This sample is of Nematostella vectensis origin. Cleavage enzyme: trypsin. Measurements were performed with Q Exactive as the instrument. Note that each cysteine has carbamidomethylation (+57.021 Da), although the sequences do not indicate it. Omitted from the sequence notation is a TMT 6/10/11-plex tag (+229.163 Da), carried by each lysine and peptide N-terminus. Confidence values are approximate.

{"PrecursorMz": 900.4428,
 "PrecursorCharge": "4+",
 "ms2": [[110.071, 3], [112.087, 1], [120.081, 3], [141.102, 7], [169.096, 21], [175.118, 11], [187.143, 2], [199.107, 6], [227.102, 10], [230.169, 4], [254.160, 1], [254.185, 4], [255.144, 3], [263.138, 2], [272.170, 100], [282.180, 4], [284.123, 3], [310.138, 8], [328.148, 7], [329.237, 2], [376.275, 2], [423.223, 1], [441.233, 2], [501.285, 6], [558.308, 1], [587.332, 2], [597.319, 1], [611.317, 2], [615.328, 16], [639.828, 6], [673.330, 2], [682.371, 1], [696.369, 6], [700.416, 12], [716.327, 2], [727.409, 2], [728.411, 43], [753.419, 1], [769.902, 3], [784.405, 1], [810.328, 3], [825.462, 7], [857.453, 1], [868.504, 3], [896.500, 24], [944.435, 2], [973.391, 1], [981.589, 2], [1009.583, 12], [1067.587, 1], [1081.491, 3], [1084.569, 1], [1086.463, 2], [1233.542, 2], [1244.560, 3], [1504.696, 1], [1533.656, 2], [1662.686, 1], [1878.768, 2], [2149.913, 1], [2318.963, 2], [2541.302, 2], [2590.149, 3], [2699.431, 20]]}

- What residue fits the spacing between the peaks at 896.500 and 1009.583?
  The gap amounts to 113.083; the matching residue is leucine or isoleucine (L/I) at residue mass 113.084.

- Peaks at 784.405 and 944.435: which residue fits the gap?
  Observed 160.030, residue mass 160.031, matched to cysteine (C) with carbamidomethylation.

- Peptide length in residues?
  Length: 30 residues.

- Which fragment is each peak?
  175.118 y1 | 272.170 y2 | 784.405 y6 | 944.435 y7 | 1081.491 y8 | 1244.560 y9 | 1504.696 y11 | 2149.913 y17 | 2590.149 y21 | 329.237 b1 | 501.285 b3 | 558.308 b4 | 615.328 b5 | 728.411 b6 | 825.462 b7 | 896.500 b8 | 1009.583 b9 | 254.160 y2-H2O | 255.144 y2-NH3 | 597.319 b5-H2O | 587.332 a5 | 700.416 a6 | 868.504 a8 | 981.589 a9 | 141.102 int PA-CO | 169.096 int PA | 199.107 int PE-CO | 227.102 int PE | 282.180 int IPA | 310.138 int PET-H2O | 328.148 int PET | 441.233 int IPET | 110.071 immonium H | 112.087 immonium R-NH3 | 120.081 immonium F | 230.169 cleaved tag

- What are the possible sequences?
  VGDGGIPAIPETLSEEGQDFLYHCFLHDPR, probability 0.99

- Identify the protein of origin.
  Protein kinase domain-containing protein (NEMVEDRAFT_v1g118591, A7SHJ2), residues 50 to 79.